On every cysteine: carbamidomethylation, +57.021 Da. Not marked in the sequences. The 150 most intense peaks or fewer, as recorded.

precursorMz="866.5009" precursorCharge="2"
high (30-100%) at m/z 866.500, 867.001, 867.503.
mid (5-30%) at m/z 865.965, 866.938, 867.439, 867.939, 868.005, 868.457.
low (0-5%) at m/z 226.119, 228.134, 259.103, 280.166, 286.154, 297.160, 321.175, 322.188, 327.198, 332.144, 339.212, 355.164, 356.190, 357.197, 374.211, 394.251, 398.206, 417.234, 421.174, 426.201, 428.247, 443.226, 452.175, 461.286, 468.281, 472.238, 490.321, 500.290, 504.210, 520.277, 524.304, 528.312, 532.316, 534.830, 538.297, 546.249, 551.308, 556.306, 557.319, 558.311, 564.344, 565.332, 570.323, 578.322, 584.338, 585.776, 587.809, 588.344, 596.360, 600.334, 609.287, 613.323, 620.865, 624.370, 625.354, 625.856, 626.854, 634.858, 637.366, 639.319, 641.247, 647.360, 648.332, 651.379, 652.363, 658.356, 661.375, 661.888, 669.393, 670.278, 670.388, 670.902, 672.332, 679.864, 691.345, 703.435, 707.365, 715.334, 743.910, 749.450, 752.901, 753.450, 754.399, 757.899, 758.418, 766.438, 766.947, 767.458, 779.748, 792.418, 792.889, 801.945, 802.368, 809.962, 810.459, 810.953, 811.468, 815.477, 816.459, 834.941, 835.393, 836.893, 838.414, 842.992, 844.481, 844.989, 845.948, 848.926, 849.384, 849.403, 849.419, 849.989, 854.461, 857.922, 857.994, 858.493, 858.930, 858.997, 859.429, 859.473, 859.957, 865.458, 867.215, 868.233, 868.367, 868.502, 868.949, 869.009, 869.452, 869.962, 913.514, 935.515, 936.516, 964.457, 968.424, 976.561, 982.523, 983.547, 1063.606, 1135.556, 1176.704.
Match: LSQNLLKGEALTAFVK
Estimated confidence: secure
Competing matches: none close
Modified residues: none; Formula: C79H134N20O23; Precursor mass error: -3.4 ppm; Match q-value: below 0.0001; Order taken from the database: Q3-N4, G8-E9, A10-L11, V15-K16
Matched peaks:
565.332	y(5)
749.450	y(7)
935.515	y(9)
1063.606	y(10)
532.316	y(10) 2+
1176.704	y(11)
766.438	y(14) 2+
809.962	y(15) 2+
443.226	b(4)
556.306	b(5)
669.393	b(6)
983.547	b(9)
584.338	b(11) 2+
634.858	b(12) 2+
670.388	b(13) 2+
743.910	b(14) 2+
426.201	b(4)-NH3
538.297	b(5)-H2O
651.379	b(6)-H2O
652.363	b(6)-NH3
625.856	b(12)-H2O 2+
661.375	b(13)-H2O 2+
528.312	a(5)
857.994	precursor-NH3 2+
866.500	precursor 2+
356.190	int QNL
428.247	int LKGE
810.459	y(15) 2+ 13C
858.493	precursor-NH3 2+ 13C
858.997	precursor-NH3 2+ 13C2
867.001	precursor 2+ 13C
867.503	precursor 2+ 13C2
868.005	precursor 2+ 13C3
936.516	y(9) 13C

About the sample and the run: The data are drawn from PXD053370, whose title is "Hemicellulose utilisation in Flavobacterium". Species: Flavobacterium sp. F52. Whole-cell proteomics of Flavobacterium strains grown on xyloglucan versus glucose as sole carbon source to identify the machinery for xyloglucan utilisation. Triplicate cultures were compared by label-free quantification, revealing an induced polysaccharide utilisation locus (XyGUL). The sample: material: whole cells; medium: minimal A medium with glucose. Enzyme: trypsin. Acquisition instrument: Orbitrap Fusion.